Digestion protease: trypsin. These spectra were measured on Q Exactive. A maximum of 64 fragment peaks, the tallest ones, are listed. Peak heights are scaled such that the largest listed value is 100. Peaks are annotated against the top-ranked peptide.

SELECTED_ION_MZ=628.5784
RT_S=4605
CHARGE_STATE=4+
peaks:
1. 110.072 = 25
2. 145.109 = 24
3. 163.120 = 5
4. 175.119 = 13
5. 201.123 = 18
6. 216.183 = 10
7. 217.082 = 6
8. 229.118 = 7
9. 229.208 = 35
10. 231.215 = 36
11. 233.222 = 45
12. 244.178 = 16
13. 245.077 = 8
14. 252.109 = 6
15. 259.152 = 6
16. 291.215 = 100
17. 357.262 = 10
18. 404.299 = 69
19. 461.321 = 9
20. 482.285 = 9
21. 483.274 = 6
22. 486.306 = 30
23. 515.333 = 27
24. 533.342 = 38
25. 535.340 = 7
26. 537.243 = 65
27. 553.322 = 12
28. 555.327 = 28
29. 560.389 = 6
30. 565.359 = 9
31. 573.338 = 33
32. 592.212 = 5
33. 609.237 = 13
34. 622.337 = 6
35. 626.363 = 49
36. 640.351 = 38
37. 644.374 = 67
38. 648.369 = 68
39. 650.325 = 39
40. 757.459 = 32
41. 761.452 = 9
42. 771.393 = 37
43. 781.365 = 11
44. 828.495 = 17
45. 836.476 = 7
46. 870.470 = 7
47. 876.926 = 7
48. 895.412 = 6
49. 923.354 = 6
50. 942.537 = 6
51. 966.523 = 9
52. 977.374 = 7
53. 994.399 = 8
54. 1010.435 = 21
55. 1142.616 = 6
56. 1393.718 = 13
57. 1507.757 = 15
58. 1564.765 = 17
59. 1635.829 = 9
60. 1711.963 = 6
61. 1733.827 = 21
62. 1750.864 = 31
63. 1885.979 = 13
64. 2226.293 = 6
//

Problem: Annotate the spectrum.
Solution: 291.22: y1 +K[iTRAQ4plex] | 404.30: y2 +L | 533.34: y3 +E | 648.37: y4 +D | 761.45: y5 +I | 244.18: b1 +[iTRAQ4plex]-V | 357.26: b2 +L | 486.31: b3 +E | 573.34: b4 +S | 644.37: b5 +A | 757.46: b6 +I | 828.50: b7 +A | 942.54: b8 +N | 1142.62: b10 +AE | 1393.72: b12 +HN | 1507.76: b13 +N | 1635.83: b15 +GA | 1750.86: b16 +D | 515.33: y3-H2O | 555.33: b4-H2O | 626.36: b5-H2O | 1733.83: b16-NH3 | 216.18: a1 | 201.12: int DI-CO | 217.08: int ES | 229.12: int DI | 245.08: int DE | 252.11: int HN | 110.07: imm H | 145.11: tag ion

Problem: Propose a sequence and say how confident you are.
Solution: [iTRAQ4plex]-VLESAIANAEHNNGADIDELK[iTRAQ4plex] - 99%
Likely co-fragmented peptide: [iTRAQ4plex]-NYDIMNDVMSAGLHR (3+, m/z 627.30): 175.12: y1 | 482.29: y4 | 537.24: b3 | 553.32: y5 | 640.35: y6 | 650.33: b4 | 771.39: y7 | 781.37: b5 | 895.41: b6 | 1010.44: b7